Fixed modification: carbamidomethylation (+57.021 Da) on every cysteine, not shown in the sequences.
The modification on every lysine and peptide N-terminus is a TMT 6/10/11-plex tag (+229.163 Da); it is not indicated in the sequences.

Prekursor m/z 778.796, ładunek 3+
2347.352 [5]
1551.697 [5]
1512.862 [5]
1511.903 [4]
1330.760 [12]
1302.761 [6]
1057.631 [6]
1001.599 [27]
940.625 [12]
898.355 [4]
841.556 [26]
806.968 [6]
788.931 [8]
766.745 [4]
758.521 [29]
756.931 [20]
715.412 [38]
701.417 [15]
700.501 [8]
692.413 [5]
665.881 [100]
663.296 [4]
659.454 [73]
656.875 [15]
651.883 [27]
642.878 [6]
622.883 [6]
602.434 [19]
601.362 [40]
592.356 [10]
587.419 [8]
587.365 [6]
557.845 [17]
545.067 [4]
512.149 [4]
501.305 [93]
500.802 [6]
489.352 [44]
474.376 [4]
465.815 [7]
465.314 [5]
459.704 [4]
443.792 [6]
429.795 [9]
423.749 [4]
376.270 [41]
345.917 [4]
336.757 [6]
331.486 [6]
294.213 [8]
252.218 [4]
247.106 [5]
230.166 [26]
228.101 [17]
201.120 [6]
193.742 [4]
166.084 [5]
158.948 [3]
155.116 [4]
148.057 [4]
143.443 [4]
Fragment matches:
- y1, 376.270
- y2, 489.352
- y3, 602.434
- y4, 659.454
- y5, 758.521
- b1, 587.419
- b1(2+), 294.213
- b2, 700.501
- b3(2+), 443.792
- b4, 1001.599
- b4(2+), 501.305
- b5(2+), 557.845
- b6(2+), 601.362
- b7, 1330.760
- b7(2+), 665.881
- b8(2+), 715.412
- b9(2+), 788.931
- y6-CH4SO, 841.556
- y7-CH4SO, 940.625
- b6-H2O(2+), 592.356
- b7-H2O(2+), 656.875
- b9-CH4SO, 1512.862
- a7, 1302.761
- int(IS), 201.120
- int(VM(+15.99)), 247.106
- tag ion, 230.166
Assignment: KLWDISEVM(+15.99)VGILK (0.99)
Modifications: oxidation on M9; Explained intensity: 75%; Cleavages seen: 13 of 13; Source protein: Retinol dehydrogenase 14 (Rdh14, Q9ERI6); Protein positions: 321-334; Neutral mass: 2333.366 Da; Residues whose order the peaks leave open: none

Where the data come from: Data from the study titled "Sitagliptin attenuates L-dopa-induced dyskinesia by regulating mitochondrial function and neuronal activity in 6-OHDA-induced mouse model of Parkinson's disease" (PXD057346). Species of origin: Mus musculus. Experimental condition: run type: fraction series; material: striatum; mixed conditions: vehicle + L-dopa and sitagliptin + L-dopa; fraction: fraction 03. The proteins underwent trypsin digestion. Acquisition: HCD on Orbitrap Exploris 240.